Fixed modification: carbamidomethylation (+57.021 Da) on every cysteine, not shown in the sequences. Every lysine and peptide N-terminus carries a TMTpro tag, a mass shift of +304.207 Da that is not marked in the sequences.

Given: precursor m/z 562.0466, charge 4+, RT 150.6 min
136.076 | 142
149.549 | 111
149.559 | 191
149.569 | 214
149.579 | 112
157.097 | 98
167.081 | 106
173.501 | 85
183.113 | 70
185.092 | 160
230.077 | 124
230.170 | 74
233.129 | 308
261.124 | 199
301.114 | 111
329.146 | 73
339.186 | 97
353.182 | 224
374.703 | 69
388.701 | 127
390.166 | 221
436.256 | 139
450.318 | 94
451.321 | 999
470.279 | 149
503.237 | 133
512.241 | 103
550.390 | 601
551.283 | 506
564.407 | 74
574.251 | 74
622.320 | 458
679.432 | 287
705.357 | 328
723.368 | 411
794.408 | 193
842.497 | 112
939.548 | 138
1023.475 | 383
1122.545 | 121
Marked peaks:
451.321 → y1 +K
550.390 → y2 +V
679.432 → y3 +E
842.497 → y4 +Y
939.548 → y5 +P
470.279 → y5^2+
436.256 → b1 +M
551.283 → b2 +D
622.320 → b3 +A
723.368 → b4 +T
794.408 → b5 +A
1023.475 → b7 +ND
1122.545 → b8 +V
705.357 → b4-H2O
157.097 → internal PS-CO
167.081 → internal PS-H2O
185.092 → internal PS
230.077 → internal ND
233.129 → internal PY-CO
261.124 → internal PY
301.114 → internal AND
329.146 → internal NDV
390.166 → internal PYE
574.251 → internal PSPYE
136.076 → imm. Y
Candidate: MDATANDVPSPYEVK (99%)
Mods: only the fixed ones
Molecular formula: C86[13C]14H159N19[15N]4O32S
Calculated mass: 2244.1593 Da
Mass error: -0.9 ppm
Intensity explained: 78%
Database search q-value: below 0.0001
Protein: Protein disulfide-isomerase A3 (Pdia3, P27773)
Protein positions: 434-448
Order taken from the database: N6-D7, P9-S10

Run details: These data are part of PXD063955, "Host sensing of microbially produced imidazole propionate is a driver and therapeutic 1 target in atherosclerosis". The origin of the sample is Mus musculus. Digestion protease: trypsin. Fragmentation: HCD; instrument: Orbitrap Fusion.